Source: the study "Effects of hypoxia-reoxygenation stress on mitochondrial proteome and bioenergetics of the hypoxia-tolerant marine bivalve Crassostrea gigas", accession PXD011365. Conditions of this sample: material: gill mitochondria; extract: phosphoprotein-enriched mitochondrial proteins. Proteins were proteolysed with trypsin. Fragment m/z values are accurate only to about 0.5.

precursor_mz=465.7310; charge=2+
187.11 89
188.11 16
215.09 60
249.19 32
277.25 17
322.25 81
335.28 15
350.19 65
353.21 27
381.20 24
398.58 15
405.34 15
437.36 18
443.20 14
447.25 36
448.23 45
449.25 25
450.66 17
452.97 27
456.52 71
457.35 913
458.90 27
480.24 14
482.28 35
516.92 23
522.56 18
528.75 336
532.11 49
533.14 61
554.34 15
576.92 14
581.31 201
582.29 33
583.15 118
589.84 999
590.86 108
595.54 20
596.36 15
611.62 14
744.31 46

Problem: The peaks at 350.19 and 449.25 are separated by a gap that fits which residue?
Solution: The match is valine (V): gap 99.06, residue mass 99.07.

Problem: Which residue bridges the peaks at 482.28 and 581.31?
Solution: The difference is 99.03, which corresponds to valine (V), residue mass 99.07.

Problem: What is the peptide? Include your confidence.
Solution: WYVFGMK
Probability: 0.95

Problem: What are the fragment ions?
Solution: a2 (322.25); b2 (350.19); b3 (449.25); y4 (482.28); y5 (581.31); y5 iso1 (582.29); y6 (744.31)

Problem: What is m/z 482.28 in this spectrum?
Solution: What appears at m/z 482.28 is y4, namely the last 4 residues (FGMK), charge 1+.

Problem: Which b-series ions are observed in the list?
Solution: b2 and b3.